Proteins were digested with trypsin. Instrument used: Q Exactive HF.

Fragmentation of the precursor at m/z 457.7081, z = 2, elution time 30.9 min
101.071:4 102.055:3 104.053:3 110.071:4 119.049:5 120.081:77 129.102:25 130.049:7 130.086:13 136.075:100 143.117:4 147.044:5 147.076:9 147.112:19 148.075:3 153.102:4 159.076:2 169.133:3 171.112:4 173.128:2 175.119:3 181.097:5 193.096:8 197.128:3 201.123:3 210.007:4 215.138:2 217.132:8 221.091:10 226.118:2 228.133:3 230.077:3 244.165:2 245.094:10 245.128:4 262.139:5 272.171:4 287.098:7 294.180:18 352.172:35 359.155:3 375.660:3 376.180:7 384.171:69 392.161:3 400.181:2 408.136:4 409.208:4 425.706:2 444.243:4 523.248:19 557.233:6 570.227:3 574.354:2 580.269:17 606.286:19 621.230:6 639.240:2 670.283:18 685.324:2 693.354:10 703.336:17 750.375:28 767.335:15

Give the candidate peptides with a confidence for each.
- FPM[+15.9949]FNDK (confidence 99%)

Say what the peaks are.
imm M: 104.053
imm F: 120.081
y1-H2O: 129.102
y1-NH3: 130.086
y1: 147.112
a2: 217.132
b2: 245.128
y2: 262.139
y6-CH4SO++: 352.172
y3-NH3: 359.155
y6-NH3++: 375.660
y3: 376.180
y6++: 384.171
b3: 392.161
p-CH4SO++: 425.706
y4: 523.248
y5-CH4SO: 606.286
internal-PM[+15.9949]FND: 621.230
y5: 670.283
y6-CH4SO: 703.336
y6: 767.335

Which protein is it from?
Skeletal aspartic acid-rich protein 2-like isoform X1 (LOC116300756, A0A6P8IFK8, Actinia tenebrosa), residues 261 to 267.